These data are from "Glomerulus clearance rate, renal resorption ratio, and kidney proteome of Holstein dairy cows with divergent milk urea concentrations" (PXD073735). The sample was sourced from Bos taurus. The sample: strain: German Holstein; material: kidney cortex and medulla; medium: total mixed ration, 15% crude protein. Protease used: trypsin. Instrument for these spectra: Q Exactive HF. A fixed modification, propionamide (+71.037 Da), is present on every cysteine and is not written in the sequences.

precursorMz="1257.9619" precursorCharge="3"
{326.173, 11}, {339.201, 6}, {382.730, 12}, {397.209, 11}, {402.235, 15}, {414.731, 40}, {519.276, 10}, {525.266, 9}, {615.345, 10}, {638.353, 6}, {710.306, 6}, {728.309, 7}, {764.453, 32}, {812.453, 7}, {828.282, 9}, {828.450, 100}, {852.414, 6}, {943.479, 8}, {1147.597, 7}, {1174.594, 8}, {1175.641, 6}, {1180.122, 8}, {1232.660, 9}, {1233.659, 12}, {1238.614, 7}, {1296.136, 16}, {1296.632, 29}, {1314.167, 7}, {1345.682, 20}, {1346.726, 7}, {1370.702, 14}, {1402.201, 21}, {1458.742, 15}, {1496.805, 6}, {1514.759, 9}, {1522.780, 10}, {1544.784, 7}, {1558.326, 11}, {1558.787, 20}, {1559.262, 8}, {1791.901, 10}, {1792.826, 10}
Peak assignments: 828.450 (y_7); 414.731 (y_7++); 764.453 (y_7-CH4SO); 1296.632 (b_12); 1402.201 (y_25++); 1345.682 (y_24++); 1296.136 (y_23++); 1458.742 (y_26++); 382.730 (y_7-CH4SO++); 326.173 (int PDL); 397.209 (int PDLA); 1522.780 (y_27++); 525.266 (int PDLAQ); 1174.594 (y_21++); 943.479 (y_8); 728.309 (b_7); 1238.614 (y_22++); 1147.597 (y_31+++); 710.306 (b_7-H2O); 638.353 (int PDLAQL)
Rank 1: DSEPDLAQLLVDQIYENAMITAGLIDDPRPM[Oxidation]VGR
P(correct): 90%
PTMs: oxidation on M31; Molecular formula: C162H263N43O56S2; Calculated mass: 3770.8495 Da; Precursor mass error: +3.8 ppm; Matched intensity: 65%; Bonds covered: 10 of 33; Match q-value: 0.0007; Protein: Heat shock protein 75 kDa, mitochondrial (TRAP1, Q2TBI4); Protein's organism: Bos taurus; Measured neutral mass: 3770.864 Da